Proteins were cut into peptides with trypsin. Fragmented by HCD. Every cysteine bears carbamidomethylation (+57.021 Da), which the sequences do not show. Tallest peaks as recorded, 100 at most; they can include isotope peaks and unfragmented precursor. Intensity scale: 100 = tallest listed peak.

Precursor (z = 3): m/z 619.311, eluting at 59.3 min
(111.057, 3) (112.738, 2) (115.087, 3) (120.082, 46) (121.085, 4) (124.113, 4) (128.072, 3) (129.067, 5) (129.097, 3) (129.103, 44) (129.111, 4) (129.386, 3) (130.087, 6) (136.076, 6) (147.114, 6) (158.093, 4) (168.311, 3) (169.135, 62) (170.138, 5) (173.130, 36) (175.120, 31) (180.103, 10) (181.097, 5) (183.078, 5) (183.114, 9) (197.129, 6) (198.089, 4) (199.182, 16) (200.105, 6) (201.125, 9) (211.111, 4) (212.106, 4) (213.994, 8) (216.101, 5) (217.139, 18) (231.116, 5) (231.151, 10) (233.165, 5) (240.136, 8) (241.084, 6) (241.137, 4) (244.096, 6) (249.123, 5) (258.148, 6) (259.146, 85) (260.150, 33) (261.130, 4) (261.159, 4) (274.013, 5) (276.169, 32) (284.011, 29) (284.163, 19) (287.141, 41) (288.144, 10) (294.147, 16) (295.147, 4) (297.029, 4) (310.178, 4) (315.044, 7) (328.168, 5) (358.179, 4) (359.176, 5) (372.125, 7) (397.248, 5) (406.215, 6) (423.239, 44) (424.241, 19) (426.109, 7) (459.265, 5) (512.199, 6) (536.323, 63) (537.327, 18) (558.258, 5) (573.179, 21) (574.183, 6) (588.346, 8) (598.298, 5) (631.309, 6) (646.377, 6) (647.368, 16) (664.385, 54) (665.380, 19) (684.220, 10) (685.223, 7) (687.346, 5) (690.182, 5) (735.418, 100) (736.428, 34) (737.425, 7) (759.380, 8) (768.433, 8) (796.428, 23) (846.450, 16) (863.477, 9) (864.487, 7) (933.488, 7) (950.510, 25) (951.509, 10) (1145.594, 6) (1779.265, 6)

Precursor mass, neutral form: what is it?
1854.911 Da. Working: subtract the proton mass 1.00728 from the m/z, then multiply by 3.

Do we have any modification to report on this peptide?
Yes. Mods: oxidation on M7.

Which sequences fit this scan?
LMKEEQM[+15.9949]SQAQLFTR (confidence 95%)

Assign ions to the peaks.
[(120.082, "F immonium"), (121.085, "F immonium M+1"), (158.093, "y1-17"), (175.120, "y1"), (217.139, "a2"), (259.146, "y2-17"), (260.150, "y2-17 M+1"), (276.169, "y2"), (406.215, "y3-17"), (423.239, "y3"), (424.241, "y3 M+1"), (536.323, "y4"), (537.327, "y4 M+1"), (631.309, "b5"), (646.377, "y5-18"), (664.385, "y5"), (735.418, "y6"), (759.380, "b6"), (846.450, "y7-17"), (863.477, "y7"), (864.487, "y7 M+1"), (933.488, "y8-17"), (950.510, "y8"), (951.509, "y8 M+1")]

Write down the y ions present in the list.
y1, y2, y3, y4, y5, y6, y7 and y8.